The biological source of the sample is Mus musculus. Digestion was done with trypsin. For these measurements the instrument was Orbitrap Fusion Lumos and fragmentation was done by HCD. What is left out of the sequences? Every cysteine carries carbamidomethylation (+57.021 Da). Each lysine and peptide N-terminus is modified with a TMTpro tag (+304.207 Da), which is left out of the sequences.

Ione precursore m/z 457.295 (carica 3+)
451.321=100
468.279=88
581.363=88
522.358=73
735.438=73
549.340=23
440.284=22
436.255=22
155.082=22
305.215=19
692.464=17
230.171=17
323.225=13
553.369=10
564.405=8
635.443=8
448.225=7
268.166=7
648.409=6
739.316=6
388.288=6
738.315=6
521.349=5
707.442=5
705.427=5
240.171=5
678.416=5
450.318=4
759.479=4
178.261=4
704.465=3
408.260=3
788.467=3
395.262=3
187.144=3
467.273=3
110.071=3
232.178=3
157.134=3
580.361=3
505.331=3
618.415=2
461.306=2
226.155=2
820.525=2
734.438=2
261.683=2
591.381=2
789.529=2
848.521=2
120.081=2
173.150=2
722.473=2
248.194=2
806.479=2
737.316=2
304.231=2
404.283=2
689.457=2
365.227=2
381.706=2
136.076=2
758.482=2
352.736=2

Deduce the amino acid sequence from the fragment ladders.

Neutral precursor mass: 1368.863 Da, from m/z 457.295 at charge 3+.

We read the y series from the C-terminus, starting from water plus a proton (19.018):
y1 451.321: +432.303 = K(+304.21)
y2 522.358: +71.037 = A
y3 635.443: +113.085 = L/I
y4 692.464: +57.021 = G
Step from the final y ion to the whole peptide (MH+): 677.41 = a stretch of undetermined residues

In the b series, reading runs from the N-terminus and begins at a proton (1.007):
b1 468.279: +467.272 = Y with the terminal +304.21
b2 581.363: +113.084 = L/I
b3 678.416: +97.053 = P
b4 735.438: +57.022 = G
b5 848.521: +113.083 = L/I
MH+ less water exceeds the last b ion by 503.34, corresponding to a gap that could be A + K(+304.21)

Assigned peptide YLPGLAK, theoretical mass 1368.863 Da. These steps cannot tell L from I.

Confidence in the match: confident
Peaks accounted for: 136.076 -> Imm-Y, 155.082 -> PG internal, 261.683 -> y2++, 268.166 -> LPG internal, 305.215 -> tag ion, 395.262 -> y5++, 440.284 -> a1+, 451.321 -> y1+, 468.279 -> b1+, 505.331 -> y2-NH3+, 522.358 -> y2+, 553.369 -> a2+, 581.363 -> b2+, 618.415 -> y3-NH3+, 635.443 -> y3+, 678.416 -> b3+, 692.464 -> y4+, 707.442 -> a4+, 735.438 -> b4+, 820.525 -> a5+, 848.521 -> b5+